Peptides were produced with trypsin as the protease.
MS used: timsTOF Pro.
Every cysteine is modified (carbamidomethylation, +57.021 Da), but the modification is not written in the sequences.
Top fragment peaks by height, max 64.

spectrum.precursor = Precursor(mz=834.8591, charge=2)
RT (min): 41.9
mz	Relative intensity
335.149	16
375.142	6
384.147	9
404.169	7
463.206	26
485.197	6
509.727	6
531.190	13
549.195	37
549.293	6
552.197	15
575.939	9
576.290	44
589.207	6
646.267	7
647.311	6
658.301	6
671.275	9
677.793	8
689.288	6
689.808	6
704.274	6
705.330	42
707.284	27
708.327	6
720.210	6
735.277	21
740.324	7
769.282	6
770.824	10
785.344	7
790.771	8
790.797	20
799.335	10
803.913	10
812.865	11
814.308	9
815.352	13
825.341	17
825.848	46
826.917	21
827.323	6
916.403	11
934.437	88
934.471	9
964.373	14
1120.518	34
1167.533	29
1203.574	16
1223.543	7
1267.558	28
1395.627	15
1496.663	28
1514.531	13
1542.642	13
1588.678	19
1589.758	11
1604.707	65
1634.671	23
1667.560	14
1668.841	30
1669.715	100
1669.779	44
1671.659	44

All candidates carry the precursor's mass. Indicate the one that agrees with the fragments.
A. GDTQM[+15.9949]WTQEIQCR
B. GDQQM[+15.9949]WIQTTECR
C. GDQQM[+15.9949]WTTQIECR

Answer A: GDTQM[+15.9949]WTQEIQCR. Matched b and y ions per candidate: 12 for A, 2 for B and 4 for C.

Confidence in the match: 99%
Fragment annotation:
335.149: y2
384.147: b4-H2O
463.206: y3
485.197: b5-CH4SO
531.190: b5-H2O
549.195: b5
576.290: y4
671.275: b6-CH4SO
705.330: y5
707.284: a6
735.277: b6
740.324: y11-NH3^2+
825.848: prec-H2O^2+
934.437: y7
964.373: b8
1120.518: y8
1267.558: y9
1395.627: y10
1496.663: y11